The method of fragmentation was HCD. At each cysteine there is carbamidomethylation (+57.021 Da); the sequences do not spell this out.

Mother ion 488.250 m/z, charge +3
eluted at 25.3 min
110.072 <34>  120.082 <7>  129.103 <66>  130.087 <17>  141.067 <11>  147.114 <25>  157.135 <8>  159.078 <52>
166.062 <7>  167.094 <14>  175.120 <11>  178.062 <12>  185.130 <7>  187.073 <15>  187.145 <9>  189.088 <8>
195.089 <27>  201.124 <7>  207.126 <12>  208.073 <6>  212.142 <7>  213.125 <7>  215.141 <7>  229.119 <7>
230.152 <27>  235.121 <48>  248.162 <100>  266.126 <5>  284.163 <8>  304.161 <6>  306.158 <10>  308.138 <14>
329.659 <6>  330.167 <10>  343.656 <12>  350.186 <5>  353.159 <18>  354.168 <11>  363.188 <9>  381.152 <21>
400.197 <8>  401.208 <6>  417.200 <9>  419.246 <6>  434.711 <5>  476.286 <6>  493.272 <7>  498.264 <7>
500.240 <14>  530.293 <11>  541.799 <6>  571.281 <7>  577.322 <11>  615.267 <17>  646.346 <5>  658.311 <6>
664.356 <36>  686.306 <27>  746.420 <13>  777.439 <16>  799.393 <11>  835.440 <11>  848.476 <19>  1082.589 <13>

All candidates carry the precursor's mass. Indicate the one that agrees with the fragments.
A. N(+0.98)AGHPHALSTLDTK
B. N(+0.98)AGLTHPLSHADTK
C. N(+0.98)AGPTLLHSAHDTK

Select A (N(+0.98)AGHPHALSTLDTK). b and y ions matched to peaks: 18 for A, 7 for B and 8 for C.

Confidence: 0.99
Explained peaks:
y(2) 248.162
y(1)-H2O 129.103
a(2) 159.078
HP internal 235.121
y(6) 664.356
H immonium 110.072
GH internal 195.089
b(7) 686.306
y(2)-H2O 230.152
y(1) 147.114
b(4) 381.152
y(8) 848.476
a(4) 353.159
y(1)-NH3 130.087
b(6) 615.267
y(7) 777.439
b(2) 187.073
GH-CO internal 167.094
b(6)(2+) 308.138
y(10) 1082.589
HP-CO internal 207.126
b(7)(2+) 343.656
y(5) 577.322
b(8) 799.393
PHA internal 306.158
TLD internal 330.167
y(3) 363.188
TL-CO internal 187.145
STLD internal 417.200
b(8)(2+) 400.197
ST internal 189.088
AL-CO internal 157.135
y(9)(2+) 493.272
AL internal 185.130
LS internal 201.124
LD internal 229.119
TL internal 215.141
y(10)(2+) 541.799
a(7) 658.311
PHAL internal 419.246
AGH internal 266.126
y(6)-H2O 646.346
b(9)-H2O(2+) 434.711